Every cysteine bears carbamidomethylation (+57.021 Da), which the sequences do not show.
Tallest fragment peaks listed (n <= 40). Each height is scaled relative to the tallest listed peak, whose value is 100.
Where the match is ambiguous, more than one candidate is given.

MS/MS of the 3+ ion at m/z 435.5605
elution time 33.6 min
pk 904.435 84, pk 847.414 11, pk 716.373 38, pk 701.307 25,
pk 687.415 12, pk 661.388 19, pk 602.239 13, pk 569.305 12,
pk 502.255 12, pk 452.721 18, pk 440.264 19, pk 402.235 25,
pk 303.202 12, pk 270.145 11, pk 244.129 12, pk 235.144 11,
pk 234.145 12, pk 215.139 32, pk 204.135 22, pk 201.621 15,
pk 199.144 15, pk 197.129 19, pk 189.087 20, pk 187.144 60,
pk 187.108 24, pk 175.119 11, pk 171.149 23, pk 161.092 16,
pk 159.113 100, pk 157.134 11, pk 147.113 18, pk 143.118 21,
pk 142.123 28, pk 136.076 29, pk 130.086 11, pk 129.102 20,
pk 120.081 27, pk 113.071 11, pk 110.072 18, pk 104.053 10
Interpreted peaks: 904.44 = y8 | 187.14 = a2 | 716.37 = y6 | 215.14 = b2 | 120.08 = imm. F | 187.11 = y2-NH3 | 204.14 = y2 | 189.09 = int(TS) | 129.10 = y1-H2O | 440.26 = y4 | 197.13 = b2-H2O | 452.72 = y8++ | 110.07 = imm. H | 147.11 = y1 | 161.09 = int(TS-CO) | 569.31 = y5 | 244.13 = int(SVG) | 502.26 = y9++ | 303.20 = y3 | 130.09 = y1-NH3 | 847.41 = y7 | 104.05 = imm. M
Peptide candidates:
1. ITSVGMFEHVGK [99%]
Modifications: none | Chemical formula: C58H93N15O17S | Precursor error: +0.2 ppm | Intensity explained: 57% | Bonds covered: 10 of 11 | Protein's organism: Cupriavidus necator | Order not shown by the fragments: I1-T2

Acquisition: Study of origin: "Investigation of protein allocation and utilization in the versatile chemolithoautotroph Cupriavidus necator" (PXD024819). The specimen is from Cupriavidus necator H16. Digestion of the proteins employed trypsin. Data were collected with HCD fragmentation on Q Exactive HF.